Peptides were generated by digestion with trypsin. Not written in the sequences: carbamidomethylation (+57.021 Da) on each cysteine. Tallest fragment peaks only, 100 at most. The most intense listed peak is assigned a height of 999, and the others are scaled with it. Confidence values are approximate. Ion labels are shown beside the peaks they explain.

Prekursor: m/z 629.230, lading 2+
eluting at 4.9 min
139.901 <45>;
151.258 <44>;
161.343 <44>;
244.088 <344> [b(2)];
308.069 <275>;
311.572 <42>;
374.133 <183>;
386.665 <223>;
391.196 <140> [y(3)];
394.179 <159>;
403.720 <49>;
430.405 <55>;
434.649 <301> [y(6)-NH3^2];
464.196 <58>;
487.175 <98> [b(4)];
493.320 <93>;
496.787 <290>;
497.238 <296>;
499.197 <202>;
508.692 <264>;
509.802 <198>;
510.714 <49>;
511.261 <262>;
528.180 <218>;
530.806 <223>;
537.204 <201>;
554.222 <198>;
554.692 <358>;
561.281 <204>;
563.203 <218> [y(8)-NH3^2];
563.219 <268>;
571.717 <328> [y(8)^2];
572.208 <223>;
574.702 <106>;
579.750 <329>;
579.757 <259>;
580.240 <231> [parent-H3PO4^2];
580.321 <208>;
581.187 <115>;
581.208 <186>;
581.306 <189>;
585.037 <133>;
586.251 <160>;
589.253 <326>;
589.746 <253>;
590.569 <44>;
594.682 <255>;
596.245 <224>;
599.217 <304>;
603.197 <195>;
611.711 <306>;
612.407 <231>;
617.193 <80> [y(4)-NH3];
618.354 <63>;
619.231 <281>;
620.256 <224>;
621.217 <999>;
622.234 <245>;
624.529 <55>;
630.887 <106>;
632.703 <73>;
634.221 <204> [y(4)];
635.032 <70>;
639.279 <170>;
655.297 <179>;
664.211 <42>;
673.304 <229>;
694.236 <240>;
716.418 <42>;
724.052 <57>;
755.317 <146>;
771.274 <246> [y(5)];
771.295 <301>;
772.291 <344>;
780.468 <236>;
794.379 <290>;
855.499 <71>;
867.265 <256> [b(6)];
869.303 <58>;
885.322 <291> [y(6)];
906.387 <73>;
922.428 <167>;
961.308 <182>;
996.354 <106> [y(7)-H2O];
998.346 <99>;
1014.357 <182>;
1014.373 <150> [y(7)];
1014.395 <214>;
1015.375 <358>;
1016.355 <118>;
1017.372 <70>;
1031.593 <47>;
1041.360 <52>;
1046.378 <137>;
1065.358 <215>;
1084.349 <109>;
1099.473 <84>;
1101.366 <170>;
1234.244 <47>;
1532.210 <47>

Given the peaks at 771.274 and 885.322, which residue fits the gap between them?
The gap amounts to 114.048; the matching residue is asparagine (N) at residue mass 114.043.

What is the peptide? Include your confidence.
DQENHY(ph)TDR
Confidence: firm, 99%

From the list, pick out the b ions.
b2, b4 and b6.

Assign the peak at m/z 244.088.
The ion b(2) gives the peak at m/z 244.088; it corresponds to the first 2 residues (DQ), charge 1+.

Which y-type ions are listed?
y3, y4, y5, y6, y7 and y8.